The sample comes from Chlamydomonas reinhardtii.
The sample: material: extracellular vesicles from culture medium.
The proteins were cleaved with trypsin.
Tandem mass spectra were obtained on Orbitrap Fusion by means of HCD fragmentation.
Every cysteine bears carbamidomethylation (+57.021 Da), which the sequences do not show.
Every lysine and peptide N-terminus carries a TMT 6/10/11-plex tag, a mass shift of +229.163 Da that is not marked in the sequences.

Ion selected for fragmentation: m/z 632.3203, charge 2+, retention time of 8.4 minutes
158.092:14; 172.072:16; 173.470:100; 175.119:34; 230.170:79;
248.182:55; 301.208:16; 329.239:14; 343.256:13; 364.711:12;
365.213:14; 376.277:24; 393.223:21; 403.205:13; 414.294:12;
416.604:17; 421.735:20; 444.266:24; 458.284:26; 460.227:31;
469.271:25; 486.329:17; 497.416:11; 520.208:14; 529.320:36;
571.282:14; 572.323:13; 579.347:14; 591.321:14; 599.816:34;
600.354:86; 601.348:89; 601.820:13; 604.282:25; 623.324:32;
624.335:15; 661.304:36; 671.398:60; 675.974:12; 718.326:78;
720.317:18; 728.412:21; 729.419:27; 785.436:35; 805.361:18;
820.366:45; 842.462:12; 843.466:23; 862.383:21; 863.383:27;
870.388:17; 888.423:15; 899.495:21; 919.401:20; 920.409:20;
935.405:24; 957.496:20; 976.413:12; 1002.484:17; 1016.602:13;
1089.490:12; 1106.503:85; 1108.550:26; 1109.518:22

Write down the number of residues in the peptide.
10 residues in total.

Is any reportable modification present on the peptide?
None.

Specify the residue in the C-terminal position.
R, that is, arginine.

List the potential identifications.
* VDAGVCGNSR - very strong

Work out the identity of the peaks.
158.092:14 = y1-NH3; 172.072:16 = ?; 173.470:100 = ?; 175.119:34 = y1; 230.170:79 = whole tag;
248.182:55 = ?; 301.208:16 = ?; 329.239:14 = b1; 343.256:13 = ?; 364.711:12 = ?;
365.213:14 = ?; 376.277:24 = ?; 393.223:21 = ?; 403.205:13 = ?; 414.294:12 = ?;
416.604:17 = ?; 421.735:20 = ?; 444.266:24 = b2; 458.284:26 = ?; 460.227:31 = ?;
469.271:25 = ?; 486.329:17 = ?; 497.416:11 = ?; 520.208:14 = ?; 529.320:36 = ?;
571.282:14 = ?; 572.323:13 = b4; 579.347:14 = ?; 591.321:14 = ?; 599.816:34 = ?;
600.354:86 = ?; 601.348:89 = ?; 601.820:13 = ?; 604.282:25 = ?; 623.324:32 = prec-H2O²⁺;
624.335:15 = ?; 661.304:36 = ?; 671.398:60 = b5; 675.974:12 = ?; 718.326:78 = ?;
720.317:18 = ?; 728.412:21 = ?; 729.419:27 = ?; 785.436:35 = ?; 805.361:18 = ?;
820.366:45 = y8; 842.462:12 = ?; 843.466:23 = ?; 862.383:21 = ?; 863.383:27 = ?;
870.388:17 = ?; 888.423:15 = ?; 899.495:21 = ?; 919.401:20 = ?; 920.409:20 = ?;
935.405:24 = y9; 957.496:20 = ?; 976.413:12 = ?; 1002.484:17 = b8; 1016.602:13 = ?;
1089.490:12 = ?; 1106.503:85 = ?; 1108.550:26 = ?; 1109.518:22 = ?

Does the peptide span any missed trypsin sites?
No missed cleavages.

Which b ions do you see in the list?
b1, b2, b4, b5 and b8.

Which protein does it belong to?
Pherophorin domain-containing protein (CHLRE_02g094450v5, A0A2K3E1H8), residues 679 to 688.

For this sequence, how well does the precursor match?
Error in ppm: +1.6 (calculated m/z 632.3193).